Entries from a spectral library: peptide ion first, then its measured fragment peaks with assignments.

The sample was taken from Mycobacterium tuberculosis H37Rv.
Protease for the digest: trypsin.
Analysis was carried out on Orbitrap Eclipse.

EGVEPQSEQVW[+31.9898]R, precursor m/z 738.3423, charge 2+
115.086: 8, 120.081: 9, 129.102: 9
136.076: 6, 158.092: 6 (y1-NH3+), 169.061: 25 (b2-H2O+)
175.119: 43 (y1+), 181.656: 12, 187.071: 37 (b2+)
198.124: 9 (int PQ-CO), 201.098: 20, 201.120: 6
209.093: 5, 226.119: 25 (int PQ), 229.120: 8 (int VE)
233.165: 4, 240.135: 31, 268.129: 9 (b3-H2O+)
286.140: 16 (b3+), 286.170: 5, 295.142: 6 (int PQS-H2O)
313.152: 8 (int PQS), 330.192: 37, 337.152: 15
345.142: 7 (int QSE), 357.170: 5, 358.151: 5
359.079: 8, 375.178: 35 (y2-H2O+), 376.166: 10 (y2-NH3+)
393.188: 10 (y2+), 406.173: 6, 415.182: 5 (b4+)
424.181: 5, 442.195: 8 (int EPQS), 459.220: 4
474.221: 4 (y7-NH3++), 492.257: 9 (y3+), 523.248: 4
531.257: 13 (y8++), 535.209: 5, 553.221: 6
570.255: 12 (int PQSEQ), 603.292: 4 (y4-NH3+), 620.319: 18 (y4+)
641.324: 6, 720.338: 6, 731.351: 5 (y5-H2O+)
749.365: 12 (y5+), 818.384: 10 (y6-H2O+), 836.393: 43 (y6+)
929.407: 4, 946.433: 6 (y7-H2O+), 947.429: 11 (y7-NH3+)
964.450: 17 (y7+), 994.502: 4, 1043.499: 14 (y8-H2O+)
1044.484: 11 (y8-NH3+), 1059.475: 4, 1060.486: 8
1061.504: 100 (y8+), 1172.543: 7 (y9-H2O+), 1190.549: 8 (y9+)
1192.604: 6
Confidence: fairly confident